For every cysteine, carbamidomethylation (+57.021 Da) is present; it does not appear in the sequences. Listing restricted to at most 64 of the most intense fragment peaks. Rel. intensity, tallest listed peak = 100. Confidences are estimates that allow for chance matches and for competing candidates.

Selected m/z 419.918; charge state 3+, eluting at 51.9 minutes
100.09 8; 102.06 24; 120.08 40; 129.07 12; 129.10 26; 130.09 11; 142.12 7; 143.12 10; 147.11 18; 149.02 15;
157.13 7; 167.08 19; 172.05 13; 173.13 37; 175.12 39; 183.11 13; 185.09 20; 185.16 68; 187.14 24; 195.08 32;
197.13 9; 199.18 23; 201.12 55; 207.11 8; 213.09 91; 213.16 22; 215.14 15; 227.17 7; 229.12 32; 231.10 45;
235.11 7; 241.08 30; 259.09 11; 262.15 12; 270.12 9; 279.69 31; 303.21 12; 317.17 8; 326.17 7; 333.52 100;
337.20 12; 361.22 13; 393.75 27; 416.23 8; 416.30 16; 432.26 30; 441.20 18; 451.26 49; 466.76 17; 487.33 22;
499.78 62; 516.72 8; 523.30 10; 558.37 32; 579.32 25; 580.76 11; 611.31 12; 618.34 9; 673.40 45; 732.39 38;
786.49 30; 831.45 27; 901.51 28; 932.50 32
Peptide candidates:
  VLITVNDDKIK: 99%
Monoisotopic mass: 1256.7340 Da
Bond coverage: 7 of 10
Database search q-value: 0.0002
Organism: Marchantia polymorpha
Measured neutral mass: 1256.732 Da
Order taken from the database: V1-L2, D7-K9
Ions assigned: 129.10 (y1-H2O) | 130.09 (y1-NH3) | 147.11 (y1) | 185.16 (a2) | 213.16 (b2) | 416.23 (y7++) | 466.76 (y8++) | 499.78 (b9++) | 523.30 (y9++) | 618.34 (y5) | 732.39 (y6) | 831.45 (y7) | 932.50 (y8)
Probable co-eluting peptide: EEPDLDAALKR/3 at m/z 419.55, with 175.12 (y1) | 259.09 (b2) | 303.21 (y2) | 416.30 (y3) | 487.33 (y4) | 558.37 (y5) | 673.40 (y6) | 901.51 (y8)

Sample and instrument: The sample was taken from Marchantia polymorpha. Experimental condition: run type: fraction series; material: thallus with rhizoids; pooled conditions: Tak-1, Tak-2, Mpfer-1, Mpmri-1; extract: strong cation exchange fractionation; fraction: SCX fraction 6. For digestion, trypsin was used. Spectra were recorded on Q Exactive Plus using HCD fragmentation.